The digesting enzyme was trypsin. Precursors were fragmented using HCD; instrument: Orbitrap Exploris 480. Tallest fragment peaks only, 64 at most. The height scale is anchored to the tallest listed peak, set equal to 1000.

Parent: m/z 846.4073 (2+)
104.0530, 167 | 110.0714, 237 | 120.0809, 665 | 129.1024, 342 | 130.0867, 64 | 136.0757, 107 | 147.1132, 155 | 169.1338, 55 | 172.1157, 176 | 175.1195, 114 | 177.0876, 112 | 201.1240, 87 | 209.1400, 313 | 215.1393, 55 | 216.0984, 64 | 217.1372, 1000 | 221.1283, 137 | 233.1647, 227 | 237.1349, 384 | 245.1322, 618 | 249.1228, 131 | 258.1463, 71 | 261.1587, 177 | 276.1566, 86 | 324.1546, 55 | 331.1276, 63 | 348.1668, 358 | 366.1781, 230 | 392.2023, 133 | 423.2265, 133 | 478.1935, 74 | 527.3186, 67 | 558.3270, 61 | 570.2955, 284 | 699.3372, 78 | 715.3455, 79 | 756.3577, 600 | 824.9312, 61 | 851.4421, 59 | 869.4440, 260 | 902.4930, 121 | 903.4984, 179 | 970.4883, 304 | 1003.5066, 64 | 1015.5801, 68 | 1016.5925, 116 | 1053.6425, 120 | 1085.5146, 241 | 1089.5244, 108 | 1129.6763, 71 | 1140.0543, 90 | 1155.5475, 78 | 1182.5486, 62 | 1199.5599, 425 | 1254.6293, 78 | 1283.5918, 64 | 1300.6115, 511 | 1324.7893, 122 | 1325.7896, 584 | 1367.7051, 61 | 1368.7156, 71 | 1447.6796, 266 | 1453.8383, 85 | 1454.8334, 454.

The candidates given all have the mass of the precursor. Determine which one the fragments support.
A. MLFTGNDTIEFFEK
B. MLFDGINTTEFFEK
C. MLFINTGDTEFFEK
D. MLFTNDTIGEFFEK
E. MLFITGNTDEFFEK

Option D.

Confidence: 0.99
Peaks accounted for:
mz,ion
104.05,M immonium
120.08,F immonium
129.10,y1-18
130.09,y1-17
147.11,y1
215.14,int. TI
216.10,int. TN
217.14,a2
221.13,int. FT-28
233.16,int. LF-28
245.13,b2
249.12,int. FT
258.15,y2-18
261.16,int. LF
276.16,y2
331.13,int. TND
392.20,b3
423.23,y3
478.19,int. FTND
570.30,y4
699.34,y5
715.35,y12-18(2+)
756.36,y6
851.44,y7-18
869.44,y7
970.49,y8
1085.51,y9
1182.55,y10-17
1199.56,y10
1283.59,y11-17
1300.61,y11
1447.68,y12